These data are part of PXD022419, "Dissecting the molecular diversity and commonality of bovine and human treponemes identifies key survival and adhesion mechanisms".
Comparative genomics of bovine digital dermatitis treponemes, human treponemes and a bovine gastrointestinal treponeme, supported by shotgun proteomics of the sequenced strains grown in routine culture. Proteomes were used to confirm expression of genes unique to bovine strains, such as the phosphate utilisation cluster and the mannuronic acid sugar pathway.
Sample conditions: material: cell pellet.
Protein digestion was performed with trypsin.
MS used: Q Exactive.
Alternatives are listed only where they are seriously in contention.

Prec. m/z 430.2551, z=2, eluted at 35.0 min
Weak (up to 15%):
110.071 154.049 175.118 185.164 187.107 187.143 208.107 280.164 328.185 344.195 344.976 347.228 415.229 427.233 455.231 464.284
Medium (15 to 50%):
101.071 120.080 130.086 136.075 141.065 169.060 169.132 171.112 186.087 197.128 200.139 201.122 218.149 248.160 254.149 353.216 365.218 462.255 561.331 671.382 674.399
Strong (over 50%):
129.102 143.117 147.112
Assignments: 147.11 = y_1; 218.15 = y_2; 365.22 = y_3; 464.28 = y_4; 171.11 = b_2; 129.10 = y_1-H2O; 130.09 = y_1-NH3; 200.14 = y_2-H2O; 201.12 = y_2-NH3; 143.12 = a_2; 169.13 = internal PV-CO; 197.13 = internal PV; 344.20 = internal PVF; 415.23 = internal PVFA; 101.07 = Imm-Q; 120.08 = Imm-F
Likeliest peptide: AVQPVFAK (confidence 99%)
Mods: none
Molecular formula: C41H66N10O10
Theoretical neutral mass: 858.4963 Da
Mass error: -0.8 ppm
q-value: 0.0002
Observed mass: 858.496 Da